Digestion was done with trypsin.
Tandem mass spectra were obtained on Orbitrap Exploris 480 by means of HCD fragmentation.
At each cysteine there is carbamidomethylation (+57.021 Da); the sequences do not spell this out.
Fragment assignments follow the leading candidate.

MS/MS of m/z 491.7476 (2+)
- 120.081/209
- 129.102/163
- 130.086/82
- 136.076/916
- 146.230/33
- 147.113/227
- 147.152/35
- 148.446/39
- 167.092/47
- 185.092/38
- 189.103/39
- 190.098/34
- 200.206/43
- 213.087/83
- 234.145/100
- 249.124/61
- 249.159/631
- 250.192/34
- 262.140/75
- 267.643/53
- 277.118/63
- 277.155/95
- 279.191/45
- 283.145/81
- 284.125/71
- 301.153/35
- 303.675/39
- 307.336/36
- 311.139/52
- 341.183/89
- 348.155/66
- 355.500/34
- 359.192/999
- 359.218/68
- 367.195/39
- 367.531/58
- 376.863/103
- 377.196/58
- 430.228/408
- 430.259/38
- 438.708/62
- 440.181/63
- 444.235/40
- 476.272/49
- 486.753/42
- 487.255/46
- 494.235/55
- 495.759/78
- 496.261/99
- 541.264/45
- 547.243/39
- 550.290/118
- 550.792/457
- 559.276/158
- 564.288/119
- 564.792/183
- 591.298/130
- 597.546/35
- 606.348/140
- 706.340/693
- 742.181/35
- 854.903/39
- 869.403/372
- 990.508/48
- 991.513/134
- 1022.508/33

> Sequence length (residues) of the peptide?
Number of residues: 8.

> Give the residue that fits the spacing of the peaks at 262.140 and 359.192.
Taking the difference yields 97.052, in agreement with proline (P), residue mass 97.053.

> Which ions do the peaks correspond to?
147.113 [y1+], 262.140 [y2+], 359.192 [y3+], 430.228 [y4+], 559.276 [y5+], 706.340 [y6+], 869.403 [y7+], 277.155 [b2+], 129.102 [y1-H2O+], 130.086 [y1-NH3+], 341.183 [y3-H2O+], 541.264 [y5-H2O+], 249.159 [a2+], 185.092 [internal PD-CO], 213.087 [internal PD], 249.124 [internal FE-CO], 277.118 [internal FE], 283.145 [internal YF-CO], 284.125 [internal APD], 311.139 [internal YF], 348.155 [internal FEA], 440.181 [internal YFE], 120.081 [Imm-F], 136.076 [Imm-Y]

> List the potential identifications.
IYFEAPDK (prob. 99%)

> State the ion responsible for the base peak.
The m/z 359.192 peak is y3+, meaning the last 3 residues (PDK), charge 1+.

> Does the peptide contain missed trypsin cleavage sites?
No site was missed.

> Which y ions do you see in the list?
y1, y2, y3, y4, y5, y6 and y7.